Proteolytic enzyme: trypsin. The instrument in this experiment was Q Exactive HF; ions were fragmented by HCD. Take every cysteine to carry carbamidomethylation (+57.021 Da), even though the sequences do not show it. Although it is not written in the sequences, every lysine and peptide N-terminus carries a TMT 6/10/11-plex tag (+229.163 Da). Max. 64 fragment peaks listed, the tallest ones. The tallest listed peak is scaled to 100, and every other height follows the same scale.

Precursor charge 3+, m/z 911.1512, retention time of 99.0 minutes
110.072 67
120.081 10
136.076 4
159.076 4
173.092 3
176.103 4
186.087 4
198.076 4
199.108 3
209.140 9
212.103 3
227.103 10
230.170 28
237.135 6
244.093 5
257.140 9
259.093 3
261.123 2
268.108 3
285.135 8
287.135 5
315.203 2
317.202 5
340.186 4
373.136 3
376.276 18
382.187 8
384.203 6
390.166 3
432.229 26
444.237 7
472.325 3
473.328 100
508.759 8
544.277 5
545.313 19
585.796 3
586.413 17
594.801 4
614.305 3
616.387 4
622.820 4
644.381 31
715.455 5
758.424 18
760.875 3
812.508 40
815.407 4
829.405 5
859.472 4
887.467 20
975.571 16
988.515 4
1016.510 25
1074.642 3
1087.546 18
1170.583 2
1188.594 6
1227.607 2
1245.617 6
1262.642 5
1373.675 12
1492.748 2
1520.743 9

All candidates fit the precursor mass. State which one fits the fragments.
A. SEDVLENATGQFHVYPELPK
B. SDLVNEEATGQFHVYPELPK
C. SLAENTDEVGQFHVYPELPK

B (SDLVNEEATGQFHVYPELPK). Series b and y, matched ions: 15 for A, 20 for B and 13 for C.

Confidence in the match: 0.99
Peak labels: {"imm H": 110.072, "imm F": 120.081, "imm Y": 136.076, "internal TG": 159.076, "internal AT": 173.092, "internal GQ": 186.087, "internal PE-CO": 199.108, "internal HV-CO": 209.140, "internal PE": 227.103, "tag ion": 230.170, "internal HV": 237.135, "internal NE": 244.093, "internal FH-CO": 257.140, "internal EE": 259.093, "internal YP": 261.123, "internal FH": 285.135, "internal TGQ": 287.135, "b1": 317.202, "internal PEL": 340.186, "internal NEE": 373.136, "y1": 376.276, "internal FHV": 384.203, "internal YPE": 390.166, "b2": 432.229, "y2": 473.328, "b3": 545.313, "y3": 586.413, "a4": 616.387, "b4": 644.381, "y4": 715.455, "b5": 758.424, "y5": 812.508, "b13(2+)": 829.405, "a6": 859.472, "b6": 887.467, "y6": 975.571, "a7": 988.515, "b7": 1016.510, "y7": 1074.642, "b8": 1087.546, "b9-H2O": 1170.583, "b9": 1188.594, "b10-H2O": 1227.607, "b10": 1245.617, "b11": 1373.675, "a12": 1492.748, "b12": 1520.743}